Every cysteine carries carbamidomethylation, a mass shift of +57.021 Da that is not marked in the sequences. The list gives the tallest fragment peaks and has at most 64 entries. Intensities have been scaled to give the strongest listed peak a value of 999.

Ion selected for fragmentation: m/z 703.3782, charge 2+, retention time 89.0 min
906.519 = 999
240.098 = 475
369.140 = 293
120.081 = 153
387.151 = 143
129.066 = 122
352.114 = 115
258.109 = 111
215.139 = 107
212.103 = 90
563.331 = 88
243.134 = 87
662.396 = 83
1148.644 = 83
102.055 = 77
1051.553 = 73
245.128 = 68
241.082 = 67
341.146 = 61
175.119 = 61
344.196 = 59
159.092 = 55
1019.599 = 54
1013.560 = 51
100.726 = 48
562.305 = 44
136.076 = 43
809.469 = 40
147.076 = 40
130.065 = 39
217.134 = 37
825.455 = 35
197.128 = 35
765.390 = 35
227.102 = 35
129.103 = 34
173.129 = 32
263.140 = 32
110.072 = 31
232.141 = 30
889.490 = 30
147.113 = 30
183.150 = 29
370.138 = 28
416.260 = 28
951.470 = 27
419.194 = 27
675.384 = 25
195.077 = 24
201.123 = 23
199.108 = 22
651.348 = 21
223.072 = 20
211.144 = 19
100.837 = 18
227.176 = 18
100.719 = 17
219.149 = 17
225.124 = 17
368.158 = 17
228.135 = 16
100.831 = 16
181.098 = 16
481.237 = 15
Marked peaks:
ion	m/z
y1 +R	175.119
y2 +G	232.141
y4 +AL	416.260
y5 +F	563.331
y6 +V	662.396
y7 +F	809.469
y8 +P	906.519
y9 +I	1019.599
y10 +E	1148.644
b2 +EQ	258.109
b3 +E	387.151
y8-NH3	889.490
b2-H2O	240.098
b2-NH3	241.082
b3-H2O	369.140
a1	102.055
internal-IP-CO	183.150
internal-IP	211.144
internal-EI-CO	215.139
internal-PF-CO	217.134
internal-EI-H2O	225.124
internal-EI	243.134
internal-PF	245.128
internal-PFV	344.196
internal-PFVFA	562.305
internal-PFVFAL	675.384
imm F	120.081
Match: EQEIPFVFALGR
Reliability: 0.99
Mods: none; Monoisotopic mass: 1404.7402 Da; Precursor mass error: +1.2 ppm; Intensity explained: 71%; Cleavages seen: 9 of 11; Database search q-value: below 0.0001; Protein: Selenocysteine insertion sequence-binding protein 2-like (SECISBP2L, Q93073); Taxon: Homo sapiens; Measured neutral mass: 1404.742 Da; Stretches of unproven order: E1-Q2, A9-L10
Likely also present: TEHLGLNWFPNSVENILK [z=3] - y1 147.113, b3 368.158, b4 481.237, b6 651.348, b7 765.390, b8 951.470, y9 1013.560

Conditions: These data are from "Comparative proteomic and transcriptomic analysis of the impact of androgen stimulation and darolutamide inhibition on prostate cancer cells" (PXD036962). Sample source (organism): Homo sapiens. Experimental condition: strain: VCaP; material: prostate cancer cell line. For digestion, trypsin was used. The spectra come from Q Exactive Plus, and fragmentation was by HCD.